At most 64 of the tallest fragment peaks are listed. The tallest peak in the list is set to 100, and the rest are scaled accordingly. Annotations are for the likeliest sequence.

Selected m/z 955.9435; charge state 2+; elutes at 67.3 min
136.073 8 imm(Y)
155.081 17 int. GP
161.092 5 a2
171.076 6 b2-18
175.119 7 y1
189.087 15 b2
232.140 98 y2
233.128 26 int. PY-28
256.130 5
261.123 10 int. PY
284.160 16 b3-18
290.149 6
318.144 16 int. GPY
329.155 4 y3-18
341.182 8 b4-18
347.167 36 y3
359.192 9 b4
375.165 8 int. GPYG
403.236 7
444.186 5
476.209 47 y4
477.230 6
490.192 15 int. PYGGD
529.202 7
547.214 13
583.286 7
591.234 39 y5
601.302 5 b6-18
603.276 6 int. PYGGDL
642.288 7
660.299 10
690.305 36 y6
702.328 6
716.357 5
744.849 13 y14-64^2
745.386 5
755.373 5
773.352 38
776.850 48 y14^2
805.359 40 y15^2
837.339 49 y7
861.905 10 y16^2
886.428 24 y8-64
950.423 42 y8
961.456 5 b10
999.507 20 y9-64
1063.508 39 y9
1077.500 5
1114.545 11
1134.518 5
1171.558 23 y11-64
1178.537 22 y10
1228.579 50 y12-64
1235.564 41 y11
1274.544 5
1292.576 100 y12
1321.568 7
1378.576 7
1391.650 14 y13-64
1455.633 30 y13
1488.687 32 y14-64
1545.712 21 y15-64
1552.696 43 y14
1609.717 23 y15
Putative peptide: STLGPYGGDLLM[Oxidation]VDEN[Deamidated]GR
Assignment confidence: 99%
Other contenders: none close
Elemental formula: C80H127N21O31S | Theoretical neutral mass: 1909.8728 Da | Precursor error: -0.2 ppm | Explained intensity: 87% | Bonds covered: 16 of 17 | Organism: Sordaria macrospora

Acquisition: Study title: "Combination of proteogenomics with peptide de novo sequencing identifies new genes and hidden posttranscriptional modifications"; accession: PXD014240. Taxon: Sordaria macrospora. Sample details: strain: R19027 (wild type); genotype: wild type; genome: PRJNA391581; material: mycelium; time: 7 days; medium: BMM liquid medium; method: trypsin digestion, pH 8. Protease used: trypsin.